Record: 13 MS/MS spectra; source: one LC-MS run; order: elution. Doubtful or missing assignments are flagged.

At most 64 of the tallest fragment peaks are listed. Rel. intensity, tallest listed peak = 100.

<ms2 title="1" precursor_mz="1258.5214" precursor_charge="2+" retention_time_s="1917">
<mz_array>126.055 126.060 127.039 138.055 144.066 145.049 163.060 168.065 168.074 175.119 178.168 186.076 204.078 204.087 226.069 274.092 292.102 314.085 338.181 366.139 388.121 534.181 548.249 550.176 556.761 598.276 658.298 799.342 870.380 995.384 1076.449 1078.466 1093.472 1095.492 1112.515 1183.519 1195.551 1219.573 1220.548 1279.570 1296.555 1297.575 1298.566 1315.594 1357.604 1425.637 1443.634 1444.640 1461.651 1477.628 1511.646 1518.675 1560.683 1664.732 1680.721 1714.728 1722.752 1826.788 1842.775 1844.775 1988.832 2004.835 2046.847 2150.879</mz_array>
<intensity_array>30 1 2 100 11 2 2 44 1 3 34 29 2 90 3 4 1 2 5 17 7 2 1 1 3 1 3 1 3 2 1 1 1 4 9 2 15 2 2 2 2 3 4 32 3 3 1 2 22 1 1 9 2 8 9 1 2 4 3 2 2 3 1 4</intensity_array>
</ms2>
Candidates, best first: {"KNASNMEYR carrying about 1404 Da of N-glycan of unsettled composition": "very likely, 90%"}
Peak identities: 175.119 -> y(1); 338.181 -> y(2); 799.342 -> y(6); 870.380 -> y(7); 138.055 -> oxonium HexNAc fragment; 144.066 -> oxonium HexNAc fragment; 168.065 -> oxonium HexNAc-2H2O; 186.076 -> oxonium HexNAc-H2O; 204.087 -> oxonium HexNAc; 366.139 -> oxonium HexHexNAc; 556.761 -> Y0^2; 658.298 -> Y1^2; 1112.515 -> Y0; 1315.594 -> Y1; 1461.651 -> Y1+Fuc; 1518.675 -> Y2; 1664.732 -> Y2+Fuc; 1680.721 -> Y3; 1842.775 -> Y4; 2004.835 -> Y5

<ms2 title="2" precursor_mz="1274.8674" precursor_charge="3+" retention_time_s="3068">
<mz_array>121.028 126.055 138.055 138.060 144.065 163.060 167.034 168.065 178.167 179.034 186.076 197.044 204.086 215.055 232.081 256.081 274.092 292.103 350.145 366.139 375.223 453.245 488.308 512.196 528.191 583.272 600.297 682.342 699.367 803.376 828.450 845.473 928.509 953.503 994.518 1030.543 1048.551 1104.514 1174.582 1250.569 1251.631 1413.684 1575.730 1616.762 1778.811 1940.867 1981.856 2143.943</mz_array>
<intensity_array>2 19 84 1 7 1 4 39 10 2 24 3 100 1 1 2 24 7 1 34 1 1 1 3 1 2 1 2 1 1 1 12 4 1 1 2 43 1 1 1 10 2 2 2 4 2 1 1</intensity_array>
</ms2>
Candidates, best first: {"ANATIEVK, glycosylated (about 2977 Da of glycan, composition uncertain)": "very likely, 90%"}
Peak identities: 375.223 -> y(3); 488.308 -> y(4); 600.297 -> b(6); 699.367 -> b(7); 453.245 -> b(5)-H2O; 583.272 -> b(6)-NH3; 682.342 -> b(7)-NH3; 138.055 -> oxonium HexNAc fragment; 144.065 -> oxonium HexNAc fragment; 168.065 -> oxonium HexNAc-2H2O; 186.076 -> oxonium HexNAc-H2O; 204.086 -> oxonium HexNAc; 274.092 -> oxonium NeuAc-H2O; 292.103 -> oxonium NeuAc; 366.139 -> oxonium HexHexNAc; 512.196 -> oxonium HexHexNAcFuc; 528.191 -> oxonium Hex2HexNAc; 845.473 -> Y0; 1048.551 -> Y1; 1251.631 -> Y2; 1413.684 -> Y3; 1575.730 -> Y4

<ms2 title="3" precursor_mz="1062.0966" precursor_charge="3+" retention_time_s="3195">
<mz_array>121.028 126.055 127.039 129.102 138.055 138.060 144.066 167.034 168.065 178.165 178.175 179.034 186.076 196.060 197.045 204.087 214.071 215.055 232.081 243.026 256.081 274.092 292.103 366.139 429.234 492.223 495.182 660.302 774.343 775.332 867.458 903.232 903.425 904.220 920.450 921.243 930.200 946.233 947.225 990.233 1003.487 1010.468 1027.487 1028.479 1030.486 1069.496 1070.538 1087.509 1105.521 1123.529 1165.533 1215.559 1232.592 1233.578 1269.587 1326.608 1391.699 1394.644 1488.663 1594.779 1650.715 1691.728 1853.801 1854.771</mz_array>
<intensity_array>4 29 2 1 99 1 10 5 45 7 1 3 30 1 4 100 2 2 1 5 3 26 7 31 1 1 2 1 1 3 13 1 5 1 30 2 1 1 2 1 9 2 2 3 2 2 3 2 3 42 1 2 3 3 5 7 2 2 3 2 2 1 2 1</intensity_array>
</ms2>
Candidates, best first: {"LSVEC(cam)AN(HexNAc5Hex5Fuc1NeuAc1)K picked at isotope +1": "very likely, 90%"}
Theoretical neutral mass: 3182.2576 Da
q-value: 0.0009
Peak identities: 492.223 -> y(4); 429.234 -> b(4); 660.302 -> b(6); 774.343 -> b(7); 129.102 -> y(1)-H2O; 138.055 -> oxonium HexNAc fragment; 144.066 -> oxonium HexNAc fragment; 168.065 -> oxonium HexNAc-2H2O; 186.076 -> oxonium HexNAc-H2O; 204.087 -> oxonium HexNAc; 274.092 -> oxonium NeuAc-H2O; 292.103 -> oxonium NeuAc; 366.139 -> oxonium HexHexNAc; 920.450 -> Y0; 1123.529 -> Y1; 1269.587 -> Y1+Fuc; 1326.608 -> Y2; 1488.663 -> Y3; 1650.715 -> Y4

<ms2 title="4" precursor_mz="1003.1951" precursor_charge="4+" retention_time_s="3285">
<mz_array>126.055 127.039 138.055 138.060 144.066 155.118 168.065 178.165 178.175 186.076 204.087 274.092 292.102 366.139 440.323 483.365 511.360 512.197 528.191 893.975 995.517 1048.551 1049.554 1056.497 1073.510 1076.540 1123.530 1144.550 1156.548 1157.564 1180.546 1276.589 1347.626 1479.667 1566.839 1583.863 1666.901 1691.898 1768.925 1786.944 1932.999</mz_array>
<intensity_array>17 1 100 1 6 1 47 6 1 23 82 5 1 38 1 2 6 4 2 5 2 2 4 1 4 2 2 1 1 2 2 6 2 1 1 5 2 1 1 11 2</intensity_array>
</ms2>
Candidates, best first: unknown

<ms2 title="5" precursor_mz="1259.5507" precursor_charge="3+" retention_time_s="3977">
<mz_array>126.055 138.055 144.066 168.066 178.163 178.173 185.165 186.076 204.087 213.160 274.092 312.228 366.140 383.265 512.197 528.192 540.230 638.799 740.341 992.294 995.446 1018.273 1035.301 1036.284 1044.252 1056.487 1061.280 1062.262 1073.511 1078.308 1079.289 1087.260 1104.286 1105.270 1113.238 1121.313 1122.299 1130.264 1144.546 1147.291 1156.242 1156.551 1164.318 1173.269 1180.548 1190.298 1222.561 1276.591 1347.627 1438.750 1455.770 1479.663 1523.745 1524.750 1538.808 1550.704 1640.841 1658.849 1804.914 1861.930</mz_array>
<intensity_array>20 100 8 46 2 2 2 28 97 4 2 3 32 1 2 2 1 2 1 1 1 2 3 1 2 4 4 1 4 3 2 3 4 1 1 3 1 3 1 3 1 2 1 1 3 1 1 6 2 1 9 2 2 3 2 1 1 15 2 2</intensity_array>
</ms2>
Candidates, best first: {"VLVAPPSEEANTTK, glycosylated (about 2321 Da of glycan, composition uncertain)": "very likely, 90%"}
Peak identities: 1073.511 -> y(10); 1144.546 -> y(11); 213.160 -> b(2); 312.228 -> b(3); 383.265 -> b(4); 1056.487 -> y(10)-NH3; 185.165 -> a(2); 138.055 -> oxonium HexNAc fragment; 144.066 -> oxonium HexNAc fragment; 168.066 -> oxonium HexNAc-2H2O; 186.076 -> oxonium HexNAc-H2O; 204.087 -> oxonium HexNAc; 366.140 -> oxonium HexHexNAc; 512.197 -> oxonium HexHexNAcFuc; 528.192 -> oxonium Hex2HexNAc; 1455.770 -> Y0; 1658.849 -> Y1; 1804.914 -> Y1+Fuc; 1861.930 -> Y2; 540.230 -> PPSEE internal

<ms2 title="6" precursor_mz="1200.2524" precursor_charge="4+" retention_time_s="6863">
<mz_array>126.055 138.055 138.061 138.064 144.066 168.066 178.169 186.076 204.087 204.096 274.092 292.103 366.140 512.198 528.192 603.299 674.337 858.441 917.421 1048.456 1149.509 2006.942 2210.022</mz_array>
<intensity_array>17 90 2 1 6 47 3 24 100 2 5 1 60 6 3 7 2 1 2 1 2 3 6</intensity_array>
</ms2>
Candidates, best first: {"AVISMLNETMNEAPEETK with an N-glycan of about 2791 Da, composition not settled": "very likely, 90%"}
Peak identities: 603.299 -> y(5); 674.337 -> y(6); 917.421 -> y(8); 1048.456 -> y(9); 1149.509 -> y(10); 858.441 -> b(8); 138.055 -> oxonium HexNAc fragment; 144.066 -> oxonium HexNAc fragment; 168.066 -> oxonium HexNAc-2H2O; 186.076 -> oxonium HexNAc-H2O; 204.087 -> oxonium HexNAc; 366.140 -> oxonium HexHexNAc; 512.198 -> oxonium HexHexNAcFuc; 528.192 -> oxonium Hex2HexNAc; 2006.942 -> Y0; 2210.022 -> Y1

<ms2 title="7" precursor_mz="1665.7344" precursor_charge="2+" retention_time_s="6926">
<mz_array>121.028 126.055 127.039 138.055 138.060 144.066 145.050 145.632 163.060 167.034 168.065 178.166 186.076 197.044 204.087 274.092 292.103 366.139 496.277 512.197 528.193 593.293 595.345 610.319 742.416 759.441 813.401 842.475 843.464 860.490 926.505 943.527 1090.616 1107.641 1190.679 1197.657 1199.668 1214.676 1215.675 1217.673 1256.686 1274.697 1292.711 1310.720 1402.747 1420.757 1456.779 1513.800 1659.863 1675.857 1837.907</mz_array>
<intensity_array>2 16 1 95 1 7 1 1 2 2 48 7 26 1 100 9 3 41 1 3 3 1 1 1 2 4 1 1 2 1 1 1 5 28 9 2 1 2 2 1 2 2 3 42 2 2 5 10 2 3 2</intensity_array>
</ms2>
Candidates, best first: {"VLTLANFTTK with an N-glycan of about 2223 Da, composition not settled": "very likely, 90%"}
Peak identities: 496.277 -> y(4); 610.319 -> y(5); 759.441 -> b(7); 860.490 -> b(8); 593.293 -> y(5)-NH3; 595.345 -> b(6)-NH3; 742.416 -> b(7)-NH3; 842.475 -> b(8)-H2O; 843.464 -> b(8)-NH3; 943.527 -> b(9)-H2O; 138.055 -> oxonium HexNAc fragment; 144.066 -> oxonium HexNAc fragment; 168.065 -> oxonium HexNAc-2H2O; 186.076 -> oxonium HexNAc-H2O; 204.087 -> oxonium HexNAc; 366.139 -> oxonium HexHexNAc; 512.197 -> oxonium HexHexNAcFuc; 528.193 -> oxonium Hex2HexNAc; 1107.641 -> Y0; 1310.720 -> Y1; 1456.779 -> Y1+Fuc; 1513.800 -> Y2; 1659.863 -> Y2+Fuc; 1675.857 -> Y3; 1837.907 -> Y4

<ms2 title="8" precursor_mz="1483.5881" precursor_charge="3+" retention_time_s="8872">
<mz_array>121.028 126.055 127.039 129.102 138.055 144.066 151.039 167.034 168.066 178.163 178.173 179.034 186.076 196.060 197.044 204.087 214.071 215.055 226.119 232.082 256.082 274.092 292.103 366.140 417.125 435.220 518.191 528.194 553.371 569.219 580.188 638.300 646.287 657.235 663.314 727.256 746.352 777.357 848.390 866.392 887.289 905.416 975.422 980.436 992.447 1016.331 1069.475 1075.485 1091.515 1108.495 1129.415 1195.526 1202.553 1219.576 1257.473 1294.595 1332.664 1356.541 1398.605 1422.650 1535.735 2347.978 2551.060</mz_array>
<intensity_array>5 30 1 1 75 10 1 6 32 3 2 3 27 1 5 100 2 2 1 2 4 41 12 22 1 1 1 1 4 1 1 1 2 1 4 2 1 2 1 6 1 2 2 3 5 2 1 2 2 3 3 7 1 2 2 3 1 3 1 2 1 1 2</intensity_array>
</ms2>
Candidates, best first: {"DEGDYFC(cam)ELQVSGANPMSSNK carrying about 2101 Da of N-glycan of unsettled composition": "very likely, 90%"}
Peak identities: 435.220 -> y(4); 663.314 -> y(6); 777.357 -> y(7); 848.390 -> y(8); 905.416 -> y(9); 992.447 -> y(10); 1091.515 -> y(11); 1219.576 -> y(12); 1332.664 -> y(13); 417.125 -> b(4); 580.188 -> b(5); 727.256 -> b(6); 887.289 -> b(7); 1016.331 -> b(8); 1129.415 -> b(9); 1257.473 -> b(10); 1356.541 -> b(11); 129.102 -> y(1)-H2O; 646.287 -> y(6)-NH3; 975.422 -> y(10)-NH3; 1202.553 -> y(12)-NH3; 138.055 -> oxonium HexNAc fragment; 144.066 -> oxonium HexNAc fragment; 168.066 -> oxonium HexNAc-2H2O; 186.076 -> oxonium HexNAc-H2O; 204.087 -> oxonium HexNAc; 274.092 -> oxonium NeuAc-H2O; 292.103 -> oxonium NeuAc; 366.140 -> oxonium HexHexNAc; 528.194 -> oxonium Hex2HexNAc; 657.235 -> oxonium HexHexNAcNeuAc; 2347.978 -> Y0; 2551.060 -> Y1

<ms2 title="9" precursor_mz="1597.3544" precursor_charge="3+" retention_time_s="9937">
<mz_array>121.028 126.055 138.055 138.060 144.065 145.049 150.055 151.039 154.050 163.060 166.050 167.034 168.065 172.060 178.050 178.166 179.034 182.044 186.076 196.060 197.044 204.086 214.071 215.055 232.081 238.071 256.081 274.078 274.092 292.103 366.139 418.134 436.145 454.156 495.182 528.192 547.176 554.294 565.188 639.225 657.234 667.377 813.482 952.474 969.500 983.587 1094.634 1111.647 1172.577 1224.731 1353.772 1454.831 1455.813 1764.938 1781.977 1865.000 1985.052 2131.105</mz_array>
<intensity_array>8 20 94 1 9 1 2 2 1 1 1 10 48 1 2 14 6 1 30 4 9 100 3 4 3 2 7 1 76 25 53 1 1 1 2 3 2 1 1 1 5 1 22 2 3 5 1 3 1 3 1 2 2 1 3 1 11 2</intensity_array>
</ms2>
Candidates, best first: {"NN(HexNAc5Hex6Fuc1NeuAc3)VTEIQGIPGAASGLIK picked at isotope +1": "very likely, 90%"}
Theoretical neutral mass: 4788.0263 Da
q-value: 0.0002
Peak identities: 813.482 -> y(9); 983.587 -> y(11); 1111.647 -> y(12); 1224.731 -> y(13); 1353.772 -> y(14); 1454.831 -> y(15); 969.500 -> b(9); 952.474 -> b(9)-NH3; 138.055 -> oxonium HexNAc fragment; 144.065 -> oxonium HexNAc fragment; 168.065 -> oxonium HexNAc-2H2O; 186.076 -> oxonium HexNAc-H2O; 204.086 -> oxonium HexNAc; 274.092 -> oxonium NeuAc-H2O; 292.103 -> oxonium NeuAc; 366.139 -> oxonium HexHexNAc; 528.192 -> oxonium Hex2HexNAc; 657.234 -> oxonium HexHexNAcNeuAc; 1781.977 -> Y0; 1985.052 -> Y1; 2131.105 -> Y1+Fuc

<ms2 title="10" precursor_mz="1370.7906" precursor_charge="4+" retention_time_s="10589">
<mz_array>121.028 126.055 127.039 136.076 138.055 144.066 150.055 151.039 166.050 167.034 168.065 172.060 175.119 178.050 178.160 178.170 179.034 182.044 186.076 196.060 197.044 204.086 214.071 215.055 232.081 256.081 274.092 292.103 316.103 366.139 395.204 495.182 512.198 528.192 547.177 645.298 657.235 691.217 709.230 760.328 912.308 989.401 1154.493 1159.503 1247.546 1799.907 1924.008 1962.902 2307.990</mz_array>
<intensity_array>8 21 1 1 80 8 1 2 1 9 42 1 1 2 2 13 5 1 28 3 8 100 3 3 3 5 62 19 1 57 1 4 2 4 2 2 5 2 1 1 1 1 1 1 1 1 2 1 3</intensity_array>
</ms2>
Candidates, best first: unknown

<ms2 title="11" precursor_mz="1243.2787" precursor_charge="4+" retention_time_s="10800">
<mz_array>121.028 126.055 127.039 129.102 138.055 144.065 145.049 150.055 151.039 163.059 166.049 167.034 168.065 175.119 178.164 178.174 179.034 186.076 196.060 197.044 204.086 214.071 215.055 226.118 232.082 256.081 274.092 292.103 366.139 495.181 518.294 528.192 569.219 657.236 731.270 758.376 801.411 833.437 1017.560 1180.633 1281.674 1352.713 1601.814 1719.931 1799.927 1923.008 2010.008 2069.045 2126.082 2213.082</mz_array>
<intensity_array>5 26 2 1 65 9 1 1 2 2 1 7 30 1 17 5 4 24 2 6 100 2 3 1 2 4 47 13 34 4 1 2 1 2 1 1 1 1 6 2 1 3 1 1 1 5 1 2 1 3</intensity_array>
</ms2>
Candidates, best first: {"EENATIATYPEFGVLDLK with an N-glycan of about 2960 Da, composition not settled": "very likely, 90%"}
Peak identities: 1017.560 -> y(9); 1180.633 -> y(10); 1281.674 -> y(11); 1352.713 -> y(12); 129.102 -> y(1)-H2O; 138.055 -> oxonium HexNAc fragment; 144.065 -> oxonium HexNAc fragment; 168.065 -> oxonium HexNAc-2H2O; 186.076 -> oxonium HexNAc-H2O; 204.086 -> oxonium HexNAc; 274.092 -> oxonium NeuAc-H2O; 292.103 -> oxonium NeuAc; 366.139 -> oxonium HexHexNAc; 528.192 -> oxonium Hex2HexNAc; 657.236 -> oxonium HexHexNAcNeuAc; 2010.008 -> Y0; 2213.082 -> Y1

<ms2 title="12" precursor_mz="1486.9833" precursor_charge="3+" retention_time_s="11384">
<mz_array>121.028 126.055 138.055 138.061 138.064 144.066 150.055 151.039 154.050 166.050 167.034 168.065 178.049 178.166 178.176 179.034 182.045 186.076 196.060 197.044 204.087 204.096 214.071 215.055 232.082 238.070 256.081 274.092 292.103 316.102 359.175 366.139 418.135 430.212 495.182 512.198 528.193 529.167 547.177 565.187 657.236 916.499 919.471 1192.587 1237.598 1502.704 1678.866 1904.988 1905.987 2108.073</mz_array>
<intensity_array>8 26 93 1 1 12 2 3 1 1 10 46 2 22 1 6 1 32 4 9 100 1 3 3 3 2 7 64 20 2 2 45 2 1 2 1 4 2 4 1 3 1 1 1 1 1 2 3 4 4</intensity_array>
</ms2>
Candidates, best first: {"LMNAPLYLAEWQNITK with an N-glycan of about 2554 Da, composition not settled": "very likely, 90%"}
Peak identities: 359.175 -> b(3); 430.212 -> b(4); 916.499 -> b(8); 138.055 -> oxonium HexNAc fragment; 144.066 -> oxonium HexNAc fragment; 168.065 -> oxonium HexNAc-2H2O; 186.076 -> oxonium HexNAc-H2O; 204.087 -> oxonium HexNAc; 274.092 -> oxonium NeuAc-H2O; 292.103 -> oxonium NeuAc; 366.139 -> oxonium HexHexNAc; 512.198 -> oxonium HexHexNAcFuc; 528.193 -> oxonium Hex2HexNAc; 657.236 -> oxonium HexHexNAcNeuAc; 1904.988 -> Y0; 2108.073 -> Y1; 1905.987 -> Y0 M+1

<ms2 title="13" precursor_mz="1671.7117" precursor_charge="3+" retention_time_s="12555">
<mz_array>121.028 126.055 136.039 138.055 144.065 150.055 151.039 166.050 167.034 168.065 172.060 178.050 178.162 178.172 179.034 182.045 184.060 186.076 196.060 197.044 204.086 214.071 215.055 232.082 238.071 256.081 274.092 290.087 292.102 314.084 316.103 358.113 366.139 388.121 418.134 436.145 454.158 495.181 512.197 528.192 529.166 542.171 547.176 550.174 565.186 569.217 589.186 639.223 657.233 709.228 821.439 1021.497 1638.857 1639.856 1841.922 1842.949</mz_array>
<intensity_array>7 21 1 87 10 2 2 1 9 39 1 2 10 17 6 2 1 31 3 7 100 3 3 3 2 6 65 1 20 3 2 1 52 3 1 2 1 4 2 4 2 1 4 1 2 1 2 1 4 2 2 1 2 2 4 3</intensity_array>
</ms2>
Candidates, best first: unidentified

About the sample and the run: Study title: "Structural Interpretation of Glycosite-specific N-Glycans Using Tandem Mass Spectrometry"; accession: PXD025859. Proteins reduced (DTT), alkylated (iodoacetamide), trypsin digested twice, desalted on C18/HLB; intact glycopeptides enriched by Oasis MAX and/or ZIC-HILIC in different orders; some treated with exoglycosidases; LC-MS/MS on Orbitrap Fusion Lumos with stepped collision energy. The sample: organism: Mus musculus; material: brain; treatment: untreated; extract: C18 desalting, MAX then HILIC glycopeptide enrichment. Proteins were subjected to digestion with trypsin. Spectra were acquired by HCD fragmentation; the instrument was Orbitrap Fusion Lumos.